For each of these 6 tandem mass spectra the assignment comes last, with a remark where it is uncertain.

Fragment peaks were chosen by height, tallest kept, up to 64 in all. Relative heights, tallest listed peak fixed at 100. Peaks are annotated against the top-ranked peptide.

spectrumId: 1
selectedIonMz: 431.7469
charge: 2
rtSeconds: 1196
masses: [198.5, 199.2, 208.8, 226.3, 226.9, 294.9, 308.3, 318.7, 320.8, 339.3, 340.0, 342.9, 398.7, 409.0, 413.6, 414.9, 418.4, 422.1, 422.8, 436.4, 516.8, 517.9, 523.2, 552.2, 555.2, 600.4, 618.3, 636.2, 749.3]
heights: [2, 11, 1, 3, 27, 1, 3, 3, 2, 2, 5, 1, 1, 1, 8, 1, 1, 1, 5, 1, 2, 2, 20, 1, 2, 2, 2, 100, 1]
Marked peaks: 523.2 -> y4+ | 636.2 -> y5+ +L | 318.7 -> y5++ | 226.9 -> b2+ +LI | 340.0 -> b3+ +L | 199.2 -> a2+ | 422.8 -> precursor-H2O++
Top hit: LILSTC[Carbamidomethyl]R 0.99

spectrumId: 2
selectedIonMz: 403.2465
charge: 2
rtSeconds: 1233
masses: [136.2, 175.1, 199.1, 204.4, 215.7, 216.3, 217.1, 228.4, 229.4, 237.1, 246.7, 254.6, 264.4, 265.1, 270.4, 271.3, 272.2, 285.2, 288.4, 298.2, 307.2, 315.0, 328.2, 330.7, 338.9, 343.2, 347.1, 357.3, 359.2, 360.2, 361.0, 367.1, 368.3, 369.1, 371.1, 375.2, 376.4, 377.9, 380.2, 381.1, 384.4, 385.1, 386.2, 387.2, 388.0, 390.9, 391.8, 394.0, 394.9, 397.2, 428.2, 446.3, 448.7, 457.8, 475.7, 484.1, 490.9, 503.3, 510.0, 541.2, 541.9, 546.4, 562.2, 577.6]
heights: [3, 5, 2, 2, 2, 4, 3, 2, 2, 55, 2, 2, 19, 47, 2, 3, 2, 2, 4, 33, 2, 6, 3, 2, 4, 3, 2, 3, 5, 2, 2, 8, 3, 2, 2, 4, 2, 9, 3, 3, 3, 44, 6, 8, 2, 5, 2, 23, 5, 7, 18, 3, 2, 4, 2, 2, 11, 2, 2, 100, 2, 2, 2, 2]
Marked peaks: 315.0 -> y3+ +APK | 428.2 -> y4+ +I | 541.2 -> y5+ +I | 265.1 -> b2+ +TY | 377.9 -> b3+ +I | 490.9 -> b4+ +I | 562.2 -> b5+ +A | 237.1 -> a2+ | 394.0 -> precursor-H2O++
Top hit: TYIIAPK 0.75 / something unlisted 0.25

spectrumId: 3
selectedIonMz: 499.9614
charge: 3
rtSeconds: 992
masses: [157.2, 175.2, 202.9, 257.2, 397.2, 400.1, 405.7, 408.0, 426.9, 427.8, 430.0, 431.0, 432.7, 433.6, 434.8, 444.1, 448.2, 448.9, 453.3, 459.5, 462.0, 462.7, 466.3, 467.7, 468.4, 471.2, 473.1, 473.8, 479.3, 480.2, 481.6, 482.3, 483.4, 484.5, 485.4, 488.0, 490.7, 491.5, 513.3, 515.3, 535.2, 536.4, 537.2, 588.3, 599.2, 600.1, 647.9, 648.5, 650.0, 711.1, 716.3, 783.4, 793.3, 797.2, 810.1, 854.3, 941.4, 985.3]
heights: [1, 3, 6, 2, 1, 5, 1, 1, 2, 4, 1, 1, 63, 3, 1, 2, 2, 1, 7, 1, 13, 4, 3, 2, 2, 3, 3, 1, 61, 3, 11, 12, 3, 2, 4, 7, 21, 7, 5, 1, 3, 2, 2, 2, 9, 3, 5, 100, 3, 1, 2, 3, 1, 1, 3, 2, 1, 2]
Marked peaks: 513.3 -> y4+ | 257.2 -> y4++ | 427.8 -> y7++ +LVE | 471.2 -> y8++ +S | 535.2 -> y9++ +K | 648.5 -> y11++ +PE | 432.7 -> y11+++
Top hit: TTPEKSLVEPIKR 0.99

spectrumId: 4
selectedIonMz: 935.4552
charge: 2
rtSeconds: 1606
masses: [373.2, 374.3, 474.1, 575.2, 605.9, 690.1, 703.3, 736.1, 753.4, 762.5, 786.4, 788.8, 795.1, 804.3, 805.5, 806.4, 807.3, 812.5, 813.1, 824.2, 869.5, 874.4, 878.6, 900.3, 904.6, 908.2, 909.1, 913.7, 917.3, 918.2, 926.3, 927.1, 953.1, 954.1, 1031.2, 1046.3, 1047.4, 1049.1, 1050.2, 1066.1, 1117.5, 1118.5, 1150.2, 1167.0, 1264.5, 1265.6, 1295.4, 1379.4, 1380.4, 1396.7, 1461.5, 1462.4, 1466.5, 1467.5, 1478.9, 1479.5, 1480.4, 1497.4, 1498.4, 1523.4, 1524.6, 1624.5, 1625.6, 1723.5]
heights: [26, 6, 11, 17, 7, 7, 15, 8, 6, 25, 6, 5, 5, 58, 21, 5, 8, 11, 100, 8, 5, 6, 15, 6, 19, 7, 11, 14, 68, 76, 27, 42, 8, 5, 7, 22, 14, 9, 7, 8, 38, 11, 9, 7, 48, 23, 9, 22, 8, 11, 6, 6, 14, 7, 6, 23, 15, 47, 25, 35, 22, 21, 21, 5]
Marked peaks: 373.2 -> y3+ +PEK | 474.1 -> y4+ +T | 575.2 -> y5+ +T | 703.3 -> y6+ +K | 804.3 -> y7+ +T | 917.3 -> y8+ +I | 1046.3 -> y9+ +E | 1117.5 -> y10+ +A | 1264.5 -> y11+ +F | 1466.5 -> y13+ +SD | 1523.4 -> y14+ +G | 762.5 -> y14++ | 1624.5 -> y15+ +T | 813.1 -> y15++ | 878.6 -> y16++ +M | 605.9 -> b6+ | 824.2 -> b8+ +FA | 953.1 -> b9+ +E | 1066.1 -> b10+ +I | 1295.4 -> b12+ +TK | 1396.7 -> b13+ +T | 1497.4 -> b14+ +T | 1723.5 -> b16+ +PE | 786.4 -> y7-H2O+ | 900.3 -> y8-NH3+ | 869.5 -> y16-H2O++ | 736.1 -> b7-NH3+ | 807.3 -> b8-NH3+ | 1049.1 -> b10-NH3+ | 1150.2 -> b11-NH3+ | 1479.5 -> b14-H2O+ | 1379.4 -> y12+ or b13-NH3+ | 926.3 -> precursor-H2O++ | 927.1 -> precursor-NH3++ | 374.3 -> y3+ isotope | 954.1 -> b9+ isotope | 1047.4 -> y9+ isotope | 1050.2 -> b10-NH3+ isotope | 1118.5 -> y10+ isotope | 1265.6 -> y11+ isotope | 1467.5 -> y13+ isotope | 1498.4 -> b14+ isotope | 1524.6 -> y14+ isotope | 1625.6 -> y15+ isotope
Top hit: NMTGSDFAEITKTTPEK 0.99

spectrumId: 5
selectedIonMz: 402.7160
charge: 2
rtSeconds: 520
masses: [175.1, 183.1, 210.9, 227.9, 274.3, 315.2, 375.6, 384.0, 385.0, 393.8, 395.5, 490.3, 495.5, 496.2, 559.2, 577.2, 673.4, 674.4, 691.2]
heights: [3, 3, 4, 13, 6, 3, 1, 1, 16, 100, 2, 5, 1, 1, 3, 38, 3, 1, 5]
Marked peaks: 175.1 -> y1+ +R | 274.3 -> y2+ +V | 490.3 -> y4+ +SE | 577.2 -> y5+ +S | 691.2 -> y6+ +N | 227.9 -> b2+ +LN | 315.2 -> b3+ +S | 559.2 -> y5-H2O+ | 673.4 -> y6-H2O+ | 210.9 -> b2-NH3+ | 385.0 -> b4-NH3+ or y3-H2O+ | 393.8 -> precursor-H2O++
Top hit: LNSSEVR 0.99

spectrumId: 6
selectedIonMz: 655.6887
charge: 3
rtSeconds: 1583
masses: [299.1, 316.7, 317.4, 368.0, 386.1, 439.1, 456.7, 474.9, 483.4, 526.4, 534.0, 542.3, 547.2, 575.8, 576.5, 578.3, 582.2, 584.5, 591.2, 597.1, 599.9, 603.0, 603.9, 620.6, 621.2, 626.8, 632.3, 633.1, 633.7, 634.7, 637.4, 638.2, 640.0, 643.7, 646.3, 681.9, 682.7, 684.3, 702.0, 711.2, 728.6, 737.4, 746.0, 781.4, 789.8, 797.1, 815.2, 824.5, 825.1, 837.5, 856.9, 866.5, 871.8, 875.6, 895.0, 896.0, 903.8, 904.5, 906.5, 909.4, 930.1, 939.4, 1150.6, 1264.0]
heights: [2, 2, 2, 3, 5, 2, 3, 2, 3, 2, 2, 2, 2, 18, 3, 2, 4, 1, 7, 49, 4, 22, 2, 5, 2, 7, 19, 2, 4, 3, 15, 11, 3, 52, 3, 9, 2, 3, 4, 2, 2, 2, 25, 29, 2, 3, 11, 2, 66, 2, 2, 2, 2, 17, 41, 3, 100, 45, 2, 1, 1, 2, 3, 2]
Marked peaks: 1150.6 -> y10+ | 575.8 -> y10++ | 632.3 -> y11++ +L | 681.9 -> y12++ +V | 746.0 -> y13++ +Q | 781.4 -> y14++ +A | 825.1 -> y15++ +S | 875.6 -> y16++ +T | 903.8 -> y17++ +G | 939.4 -> y18++ +A | 474.9 -> b6+ | 603.0 -> b7+ +Q | 702.0 -> b8+ +V | 815.2 -> b9+ +L | 789.8 -> b16++ | 797.1 -> b9-H2O+ | 603.9 -> b7+ isotope
Top hit: SAGTSAQVLGQEGKYTLVR 0.99

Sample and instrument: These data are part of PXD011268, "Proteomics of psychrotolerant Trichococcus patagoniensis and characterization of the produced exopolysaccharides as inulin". The sample material stems from Trichococcus patagoniensis. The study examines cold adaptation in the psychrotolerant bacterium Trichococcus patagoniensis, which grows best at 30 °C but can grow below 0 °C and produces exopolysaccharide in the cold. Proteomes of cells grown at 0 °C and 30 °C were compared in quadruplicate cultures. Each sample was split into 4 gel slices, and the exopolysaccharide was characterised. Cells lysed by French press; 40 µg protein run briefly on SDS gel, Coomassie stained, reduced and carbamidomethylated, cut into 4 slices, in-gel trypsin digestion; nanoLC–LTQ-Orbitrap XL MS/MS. Protease for the digest: trypsin. Fragmentation was carried out by CID. MS2 resolution: low (0.5 m/z tolerance).